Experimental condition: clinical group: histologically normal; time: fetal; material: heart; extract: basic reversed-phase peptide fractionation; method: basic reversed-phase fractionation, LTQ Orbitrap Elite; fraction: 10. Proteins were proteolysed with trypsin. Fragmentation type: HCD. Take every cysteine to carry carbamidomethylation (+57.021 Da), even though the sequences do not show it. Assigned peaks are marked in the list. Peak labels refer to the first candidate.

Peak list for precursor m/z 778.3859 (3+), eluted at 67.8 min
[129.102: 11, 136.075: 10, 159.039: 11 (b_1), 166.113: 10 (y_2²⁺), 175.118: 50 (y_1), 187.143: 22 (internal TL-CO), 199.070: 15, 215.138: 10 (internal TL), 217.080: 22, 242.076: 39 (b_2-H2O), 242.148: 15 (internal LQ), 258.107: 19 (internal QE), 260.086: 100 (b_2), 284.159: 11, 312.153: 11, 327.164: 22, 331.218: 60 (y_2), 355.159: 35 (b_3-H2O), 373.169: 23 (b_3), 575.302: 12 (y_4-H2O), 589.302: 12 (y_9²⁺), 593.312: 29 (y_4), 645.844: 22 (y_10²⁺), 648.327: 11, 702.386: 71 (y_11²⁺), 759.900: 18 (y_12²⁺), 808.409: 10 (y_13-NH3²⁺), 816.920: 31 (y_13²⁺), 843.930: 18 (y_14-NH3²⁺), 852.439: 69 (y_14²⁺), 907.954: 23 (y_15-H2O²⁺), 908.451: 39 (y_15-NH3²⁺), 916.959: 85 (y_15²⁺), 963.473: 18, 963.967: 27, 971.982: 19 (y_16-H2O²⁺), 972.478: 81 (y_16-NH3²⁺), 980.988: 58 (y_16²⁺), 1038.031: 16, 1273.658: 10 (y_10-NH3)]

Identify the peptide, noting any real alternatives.
(carb)-DTLQEANDILNNLKDFDRR
Estimated probability: 99%

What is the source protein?
Laminin subunit gamma-1 (LAMC1, P11047), residues 1358 to 1376.